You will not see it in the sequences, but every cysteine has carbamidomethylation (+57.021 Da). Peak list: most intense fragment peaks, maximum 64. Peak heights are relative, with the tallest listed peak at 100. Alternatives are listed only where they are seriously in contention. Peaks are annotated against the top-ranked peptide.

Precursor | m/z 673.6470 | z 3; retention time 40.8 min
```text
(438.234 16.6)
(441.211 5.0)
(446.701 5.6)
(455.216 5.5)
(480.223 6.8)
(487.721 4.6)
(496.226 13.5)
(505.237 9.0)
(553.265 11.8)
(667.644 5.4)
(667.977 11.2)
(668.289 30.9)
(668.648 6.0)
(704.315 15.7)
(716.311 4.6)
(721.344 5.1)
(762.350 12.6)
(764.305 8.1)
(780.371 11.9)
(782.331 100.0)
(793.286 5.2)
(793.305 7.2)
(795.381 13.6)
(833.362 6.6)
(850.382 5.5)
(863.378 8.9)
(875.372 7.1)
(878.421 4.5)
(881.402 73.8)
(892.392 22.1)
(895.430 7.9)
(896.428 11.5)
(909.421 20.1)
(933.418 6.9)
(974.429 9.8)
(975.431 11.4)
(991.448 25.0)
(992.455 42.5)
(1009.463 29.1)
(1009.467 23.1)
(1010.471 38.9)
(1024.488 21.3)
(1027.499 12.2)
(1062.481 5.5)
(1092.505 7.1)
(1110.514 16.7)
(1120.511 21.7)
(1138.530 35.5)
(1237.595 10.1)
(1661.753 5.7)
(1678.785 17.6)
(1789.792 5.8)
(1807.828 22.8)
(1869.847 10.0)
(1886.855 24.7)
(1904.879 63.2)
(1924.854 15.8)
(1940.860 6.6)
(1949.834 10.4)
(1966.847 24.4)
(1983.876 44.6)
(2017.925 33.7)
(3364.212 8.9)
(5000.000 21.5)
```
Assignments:
782.331  y7
881.402  y8
1904.879  y16
992.455  b8-18
1010.471  b8
1138.530  b9
668.289  y6
1009.463  y9
991.448  y9-18
1886.855  y16-18
1807.828  y15
892.392  b7-17
1120.511  b9-18
909.421  b7
1678.785  y14
1110.514  y10
438.234  y4
704.315  y12-18^2+
795.381  internal PERPWE
496.226  y9-18^2+
780.371  b6
553.265  y5
667.977  precursor-17^3+
1237.595  b10
505.237  y9^2+
863.378  b15^2+
1092.505  y10-18
480.223  b4-17
1661.753  y14-17
446.701  b7-17^2+
455.216  b7^2+
667.644  precursor-18^3+
441.211  y8^2+
Candidates, best first:
  NPERPWETQVNDDGSFK [0.99]
Mods: none
Molecular formula: C87H127N25O31
Theoretical neutral mass: 2017.9130 Da
Precursor error: +3.1 ppm
Matched intensity: 67%
Bonds covered: 12 of 16
Observed mass: 2017.919 Da

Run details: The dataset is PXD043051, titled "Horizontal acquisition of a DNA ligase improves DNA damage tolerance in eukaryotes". Species of origin: Adineta vaga. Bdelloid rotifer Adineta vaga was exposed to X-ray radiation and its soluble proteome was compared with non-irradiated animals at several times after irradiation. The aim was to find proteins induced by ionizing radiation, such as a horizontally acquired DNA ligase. Sample conditions: material: whole animal soluble protein extract. The protein sample was treated with trypsin for digestion. Instrument of acquisition: timsTOF Pro.